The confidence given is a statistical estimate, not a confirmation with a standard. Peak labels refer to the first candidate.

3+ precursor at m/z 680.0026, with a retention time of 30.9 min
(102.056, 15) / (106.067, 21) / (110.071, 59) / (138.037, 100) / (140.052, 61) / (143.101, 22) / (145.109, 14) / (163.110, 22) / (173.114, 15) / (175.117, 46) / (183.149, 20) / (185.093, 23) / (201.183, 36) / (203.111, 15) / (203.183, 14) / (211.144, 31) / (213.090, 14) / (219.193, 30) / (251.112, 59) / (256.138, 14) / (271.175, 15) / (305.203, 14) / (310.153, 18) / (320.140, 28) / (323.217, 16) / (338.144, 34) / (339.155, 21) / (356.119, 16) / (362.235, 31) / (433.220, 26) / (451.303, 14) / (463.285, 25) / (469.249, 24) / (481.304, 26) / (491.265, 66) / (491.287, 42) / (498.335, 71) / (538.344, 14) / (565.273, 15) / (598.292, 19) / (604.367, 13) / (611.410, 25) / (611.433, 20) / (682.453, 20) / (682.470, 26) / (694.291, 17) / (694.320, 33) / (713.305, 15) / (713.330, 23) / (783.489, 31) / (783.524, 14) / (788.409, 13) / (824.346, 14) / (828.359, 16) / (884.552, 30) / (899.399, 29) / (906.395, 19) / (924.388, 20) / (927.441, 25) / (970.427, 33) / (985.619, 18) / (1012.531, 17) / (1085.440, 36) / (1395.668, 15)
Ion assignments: y1 (175.12), y4 (498.34), y5 (611.43), y6 (682.45), y7 (783.52), y8 (884.55), y9 (985.62), b2 (251.11), b3 (338.14), b5 (565.27), b6 (694.32), b8 (924.39), y2-NH3 (271.18), y4-NH3 (481.30), b3-H2O (320.14), b4-H2O (433.22), b6-NH3++ (339.16), b8-H2O (906.40), a3 (310.15), imm E (102.06), imm H (110.07)
Candidate peptides: {"(+42.01)-AHSINEETETTTAIPLLR": 0.99}
Monoisotopic mass: 2037.0378 Da
Error: -25.4 ppm
Intensity explained: 36%
Bonds covered: 12 of 17
Taxon: Arachis hypogaea
Precursor neutral mass: 2036.986 Da
Stretches of unproven order: A1-H2, I4-N5, E7-T8, P15-L17

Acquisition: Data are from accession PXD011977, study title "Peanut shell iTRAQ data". The sample was taken from Arachis hypogaea. Sample details: run type: fraction series; material: shell; extract: high-pH reversed-phase peptide fraction; itraq channels: mixed treatment conditions. The digestion used trypsin. MS/MS acquired on TripleTOF 5600.